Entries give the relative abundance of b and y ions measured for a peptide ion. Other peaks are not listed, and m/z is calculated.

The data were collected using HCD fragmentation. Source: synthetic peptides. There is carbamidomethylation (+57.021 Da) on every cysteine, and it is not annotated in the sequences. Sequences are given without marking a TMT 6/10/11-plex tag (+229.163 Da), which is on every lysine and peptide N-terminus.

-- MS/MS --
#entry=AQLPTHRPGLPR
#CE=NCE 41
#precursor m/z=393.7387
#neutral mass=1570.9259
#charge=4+
175.119; 180 = y1
270.169; 10 = y5^2
272.172; 110 = y2
301.207; 939 = b1
348.219; 40 = y6^2
385.256; 20 = y3
416.749; 120 = y7^2
429.266; 999 = b2
442.277; 50 = y4
467.272; 160 = y8^2
515.799; 180 = y9^2
539.330; 659 = y5
542.350; 70 = b3

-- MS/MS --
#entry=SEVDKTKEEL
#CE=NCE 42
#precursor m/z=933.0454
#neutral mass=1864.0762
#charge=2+
317.202; 290 = b1
446.245; 679 = b2
545.313; 160 = b3
603.379; 350 = y6^2
660.340; 999 = b4
710.427; 50 = y8^2
738.455; 80 = b7^2
747.445; 240 = y4
802.977; 90 = b8^2
848.493; 210 = y5
867.498; 130 = b9^2
1017.598; 200 = b5
1118.646; 60 = b6
1205.751; 200 = y6
1320.777; 110 = y7
1419.846; 110 = y8

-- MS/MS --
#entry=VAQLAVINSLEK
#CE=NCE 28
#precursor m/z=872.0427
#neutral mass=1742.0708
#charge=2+
329.239; 999 = b1
376.276; 999 = y1
400.276; 500 = b2
528.334; 999 = b3
641.418; 999 = b4
712.456; 999 = b5
811.524; 999 = b6
819.477; 999 = y5
924.608; 500 = b7
932.561; 999 = y6
1102.667; 500 = y8

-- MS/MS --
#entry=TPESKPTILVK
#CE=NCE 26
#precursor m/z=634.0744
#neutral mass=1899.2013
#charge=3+
331.218; 390 = b1
376.276; 120 = y1
450.310; 30 = y6^2
475.344; 90 = y2
501.305; 370 = b5^2
549.832; 20 = b6^2
557.313; 80 = b3
588.428; 130 = y3
600.355; 110 = b7^2
628.939; 30 = y7^2
644.345; 20 = b4
656.897; 160 = b8^2
672.455; 190 = y8^2
701.512; 50 = y4
713.440; 150 = b9^2
762.974; 100 = b10^2
785.503; 999 = y10^2
802.560; 30 = y5
899.613; 180 = y6

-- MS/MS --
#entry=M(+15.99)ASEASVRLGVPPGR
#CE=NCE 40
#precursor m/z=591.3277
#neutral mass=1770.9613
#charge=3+
175.119; 879 = y1
213.627; 110 = y4^2
232.140; 50 = y2
329.193; 140 = y3
377.206; 40 = b1
426.246; 999 = y4
448.243; 40 = b2
475.798; 80 = y9^2
519.314; 40 = y10^2
525.314; 110 = y5
535.275; 30 = b3
539.282; 40 = b8^2
554.833; 589 = y11^2
582.336; 649 = y6
619.354; 240 = y12^2
624.334; 100 = b10^2
662.870; 220 = y13^2
664.317; 100 = b4
673.869; 140 = b11^2
695.420; 490 = y7
698.389; 799 = y14^2
735.354; 60 = b5
799.432; 30 = b14^2
822.386; 60 = b6
921.455; 20 = b7

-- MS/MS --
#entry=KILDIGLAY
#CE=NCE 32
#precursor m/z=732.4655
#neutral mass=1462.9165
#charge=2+
182.081; 60 = y1
253.118; 80 = y2
464.815; 689 = b4^2
521.357; 180 = b5^2
549.868; 909 = b6^2
587.428; 40 = b1
606.410; 999 = b7^2
641.929; 789 = b8^2
700.512; 20 = b2
813.596; 20 = b3
928.623; 80 = b4
1041.707; 30 = b5
1098.729; 80 = b6
1211.813; 40 = b7
1282.850; 10 = b8

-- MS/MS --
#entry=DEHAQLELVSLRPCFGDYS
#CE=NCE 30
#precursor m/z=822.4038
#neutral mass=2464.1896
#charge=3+
106.050; 20 = y1
269.113; 100 = y2
306.153; 160 = b3^2
341.672; 110 = b4^2
345.197; 160 = b1
405.701; 949 = b5^2
462.243; 360 = b6^2
474.240; 70 = b2
526.764; 999 = b7^2
583.306; 370 = b8^2
611.299; 140 = b3
632.840; 80 = b9^2
676.356; 50 = b10^2
682.336; 180 = b4
810.394; 90 = b5
810.949; 310 = b12^2
845.313; 80 = y7
923.478; 30 = b6
939.491; 30 = b14^2
1001.415; 60 = y8
1013.025; 30 = b15^2
1041.536; 30 = b16^2
1052.521; 40 = b7
1099.049; 320 = b17^2
1114.499; 50 = y9
1165.605; 20 = b8
1201.531; 230 = y10
1300.599; 140 = y11
1413.683; 60 = y12
1542.726; 50 = y13
1655.810; 30 = y14

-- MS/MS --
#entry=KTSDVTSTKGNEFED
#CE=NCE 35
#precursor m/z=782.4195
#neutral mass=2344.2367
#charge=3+
134.045; 30 = y1
294.218; 40 = b1^2
344.742; 40 = b2^2
388.258; 20 = b3^2
445.771; 999 = b4^2
495.305; 120 = b5^2
545.829; 180 = b6^2
589.345; 70 = b7^2
639.869; 50 = b8^2
818.498; 70 = b9^2
890.535; 150 = b4
904.030; 70 = b11^2
968.551; 70 = b12^2
1067.521; 60 = y7
1168.568; 40 = y8
1255.600; 60 = y9
1356.648; 50 = y10
1455.716; 50 = y11